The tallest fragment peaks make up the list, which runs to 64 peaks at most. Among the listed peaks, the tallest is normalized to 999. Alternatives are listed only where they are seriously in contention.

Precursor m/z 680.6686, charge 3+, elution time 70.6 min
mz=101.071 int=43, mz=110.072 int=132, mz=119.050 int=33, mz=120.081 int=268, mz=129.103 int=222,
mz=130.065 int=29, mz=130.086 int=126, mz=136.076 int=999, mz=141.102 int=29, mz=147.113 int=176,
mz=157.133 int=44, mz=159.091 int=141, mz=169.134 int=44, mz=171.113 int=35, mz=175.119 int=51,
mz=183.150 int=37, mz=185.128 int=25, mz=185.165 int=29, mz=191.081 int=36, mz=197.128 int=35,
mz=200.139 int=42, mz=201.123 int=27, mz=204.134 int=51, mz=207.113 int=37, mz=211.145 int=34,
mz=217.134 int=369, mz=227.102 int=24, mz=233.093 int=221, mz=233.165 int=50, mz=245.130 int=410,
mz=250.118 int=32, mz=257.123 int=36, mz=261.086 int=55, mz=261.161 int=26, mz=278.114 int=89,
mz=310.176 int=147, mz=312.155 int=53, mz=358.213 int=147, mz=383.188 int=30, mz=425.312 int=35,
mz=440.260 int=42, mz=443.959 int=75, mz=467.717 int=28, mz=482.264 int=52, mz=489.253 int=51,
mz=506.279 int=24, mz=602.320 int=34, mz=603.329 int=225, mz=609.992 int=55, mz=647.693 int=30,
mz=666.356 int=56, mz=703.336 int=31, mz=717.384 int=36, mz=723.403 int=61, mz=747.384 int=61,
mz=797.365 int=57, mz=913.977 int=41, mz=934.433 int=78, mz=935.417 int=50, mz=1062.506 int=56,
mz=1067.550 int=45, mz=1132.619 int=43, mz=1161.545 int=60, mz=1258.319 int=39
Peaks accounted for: immonium Q 101.071, immonium H 110.072, immonium F 120.081, y1-H2O 129.103, y1-NH3 130.086, immonium Y 136.076, y1 147.113, internal PF-CO 217.134, internal FI-CO 233.165, internal PF 245.130, a2 250.118, b2-NH3 261.086, internal FI 261.161, b2 278.114, y2 310.176, internal PFI 358.213, y8²⁺ 467.717, y4 482.264, internal PFIM 489.253, y12²⁺ 703.336, y7 797.365, y8 934.433, y10 1161.545
Candidate: YNPFIMLVQHAEDTAYK
Match probability: 99%
Not ruled out: -
PTMs: none
Elemental formula: C94H138N22O27S
Precursor error: +0.8 ppm
Matched intensity: 63%
Bond coverage: 8 of 16

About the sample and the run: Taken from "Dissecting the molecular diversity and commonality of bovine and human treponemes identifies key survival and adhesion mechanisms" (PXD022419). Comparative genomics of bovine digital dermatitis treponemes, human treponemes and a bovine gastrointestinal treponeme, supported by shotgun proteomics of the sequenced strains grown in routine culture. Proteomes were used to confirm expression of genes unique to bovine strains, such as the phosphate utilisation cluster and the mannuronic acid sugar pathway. Conditions of this sample: material: cell pellet. Proteins were cut into peptides with trypsin. Tandem mass spectra were obtained on Q Exactive.